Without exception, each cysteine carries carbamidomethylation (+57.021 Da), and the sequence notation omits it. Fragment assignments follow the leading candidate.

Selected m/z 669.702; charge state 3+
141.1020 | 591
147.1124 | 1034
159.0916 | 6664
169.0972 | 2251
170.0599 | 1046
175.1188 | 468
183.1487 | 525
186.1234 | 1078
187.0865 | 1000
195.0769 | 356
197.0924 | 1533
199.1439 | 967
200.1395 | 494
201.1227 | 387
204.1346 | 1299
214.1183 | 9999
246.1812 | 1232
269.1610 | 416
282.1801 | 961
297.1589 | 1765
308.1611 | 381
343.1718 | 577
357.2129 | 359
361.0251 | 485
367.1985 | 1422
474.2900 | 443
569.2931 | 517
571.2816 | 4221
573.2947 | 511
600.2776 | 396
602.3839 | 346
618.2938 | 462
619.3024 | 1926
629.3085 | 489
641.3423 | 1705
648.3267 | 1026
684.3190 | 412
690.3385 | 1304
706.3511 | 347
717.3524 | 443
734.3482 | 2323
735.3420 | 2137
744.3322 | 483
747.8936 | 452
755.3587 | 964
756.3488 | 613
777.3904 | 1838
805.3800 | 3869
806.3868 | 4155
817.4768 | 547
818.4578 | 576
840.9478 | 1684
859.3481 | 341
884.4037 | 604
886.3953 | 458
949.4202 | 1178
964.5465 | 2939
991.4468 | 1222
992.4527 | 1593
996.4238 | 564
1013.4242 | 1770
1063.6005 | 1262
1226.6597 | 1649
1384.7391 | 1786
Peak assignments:
147.1124  y1
186.1234  a2
197.0924  b2-NH3
214.1183  b2
246.1812  y2
282.1801  int. LPA
357.2129  y3-H2O
474.2900  y4
602.3839  y5
747.8936  y13-H2O++
817.4768  y7
840.9478  y15++
964.5465  y8
1063.6005  y9
1226.6597  y10
1384.7391  y12
Peptide: VNLPAQGTYVFTNKVEVK, 0.99
Modifications: none
Calculated mass: 2006.0837 Da
Explained intensity: 31%
Stretches of unproven order: V1-N2, P4-Q6, G7-T8, T12-N13, V15-E16

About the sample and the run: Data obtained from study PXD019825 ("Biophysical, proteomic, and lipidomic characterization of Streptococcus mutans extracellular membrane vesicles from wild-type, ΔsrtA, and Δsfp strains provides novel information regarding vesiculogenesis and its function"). This one is from Streptococcus mutans serotype C. Proteins were proteolysed with trypsin. Instrument: Q Exactive HF.